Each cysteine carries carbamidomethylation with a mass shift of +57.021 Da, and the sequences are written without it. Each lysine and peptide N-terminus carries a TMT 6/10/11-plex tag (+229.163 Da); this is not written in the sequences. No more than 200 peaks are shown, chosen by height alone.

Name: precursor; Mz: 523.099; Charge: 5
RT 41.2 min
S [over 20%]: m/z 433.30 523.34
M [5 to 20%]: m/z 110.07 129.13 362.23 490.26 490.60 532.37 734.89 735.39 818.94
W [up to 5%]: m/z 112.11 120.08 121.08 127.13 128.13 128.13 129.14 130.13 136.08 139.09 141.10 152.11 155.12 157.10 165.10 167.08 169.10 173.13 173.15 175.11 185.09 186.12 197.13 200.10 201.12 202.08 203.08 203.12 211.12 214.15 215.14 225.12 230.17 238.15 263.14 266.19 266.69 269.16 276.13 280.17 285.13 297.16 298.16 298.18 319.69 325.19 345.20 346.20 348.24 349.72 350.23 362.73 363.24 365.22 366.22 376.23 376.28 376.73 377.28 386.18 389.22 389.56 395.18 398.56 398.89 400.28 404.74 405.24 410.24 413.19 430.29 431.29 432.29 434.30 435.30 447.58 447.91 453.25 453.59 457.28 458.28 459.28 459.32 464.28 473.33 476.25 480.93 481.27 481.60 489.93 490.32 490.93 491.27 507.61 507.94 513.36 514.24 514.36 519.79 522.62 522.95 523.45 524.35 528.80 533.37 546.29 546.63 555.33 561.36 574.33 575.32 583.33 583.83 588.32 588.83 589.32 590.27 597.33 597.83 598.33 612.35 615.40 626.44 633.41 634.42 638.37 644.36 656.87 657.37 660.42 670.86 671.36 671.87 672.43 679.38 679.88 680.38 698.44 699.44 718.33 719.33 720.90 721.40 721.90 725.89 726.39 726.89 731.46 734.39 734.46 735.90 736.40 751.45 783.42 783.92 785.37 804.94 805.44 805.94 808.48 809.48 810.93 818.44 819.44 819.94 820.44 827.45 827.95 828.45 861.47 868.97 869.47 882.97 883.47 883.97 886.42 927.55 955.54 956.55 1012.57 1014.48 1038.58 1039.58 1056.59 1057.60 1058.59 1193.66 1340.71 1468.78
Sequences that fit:
1) DLPT[Dehydrated]LGFTHFQPAQLTTVGK, probability 85%
Modifications: dehydration on T4; Formula: C116[13C]8H193N27[15N]2O32; Calculated mass: 2610.4576 Da; Matched intensity: 51%; Cleavages seen: 19 of 19; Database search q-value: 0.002; Observed mass: 2610.459 Da; Order not shown by the fragments: none
Fragment ions:
110.07 → immonium H
120.08 → immonium F
121.08 → immonium F iso1
127.13 → tag reporter
128.13 → tag reporter
128.13 → tag reporter
129.13 → tag reporter
129.14 → tag reporter
130.13 → tag reporter
141.10 → int PA-CO
157.10 → int VG
169.10 → int PA
173.13 → int TV-CO
197.13 → int T[Dehydrated]L
200.10 → int AQ
201.12 → int TV
215.14 → int LT
230.17 → intact tag
266.69 → y3++
276.13 → int FQ
285.13 → int HF
297.16 → int QPA
298.16 → int QPA iso1
345.20 → b1
346.20 → b1 iso1
376.28 → y1
377.28 → y1 iso1
386.18 → int FTH
410.24 → int PAQL
413.19 → int HFQ
430.29 → a2
431.29 → a2 iso1
433.30 → y2
434.30 → y2 iso1
435.30 → y2 iso2
458.28 → b2
514.24 → int THFQ
532.37 → y3
533.37 → y3 iso1
555.33 → b3
588.32 → b9-H2O++
588.83 → b9-H2O++ iso1
597.33 → b9++
597.83 → b9++ iso1
598.33 → b9++ iso2
615.40 → y4-H2O
633.41 → y4
634.42 → y4 iso1
638.37 → b4
670.86 → b10++
671.36 → b10++ iso1
671.87 → b10++ iso2
725.89 → b11-H2O++
726.39 → b11-H2O++ iso1
726.89 → b11-H2O++ iso2
734.46 → y5
734.89 → b11++
735.39 → b11++ iso1
735.90 → b11++ iso2
736.40 → b11++ iso3
751.45 → b5
783.42 → b12++
783.92 → b12++ iso1
808.48 → b6
809.48 → b6 iso1
818.94 → b13++
819.44 → b13++ iso1
819.94 → b13++ iso2
820.44 → b13++ iso3
882.97 → b14++
883.47 → b14++ iso1
883.97 → b14++ iso2
927.55 → a7
955.54 → b7
956.55 → b7 iso1
1038.58 → b8-H2O
1039.58 → b8-H2O iso1
1056.59 → b8
1057.60 → b8 iso1
1058.59 → b8 iso2
1193.66 → b9
1340.71 → b10
1468.78 → b11

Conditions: The sample material stems from Chryseobacterium sp. P567. The sample: strain: WX1; material: cells; time: 24 h; medium: doxycycline degradation medium. The digest was prepared with trypsin. Acquired on Orbitrap Exploris 480 with HCD.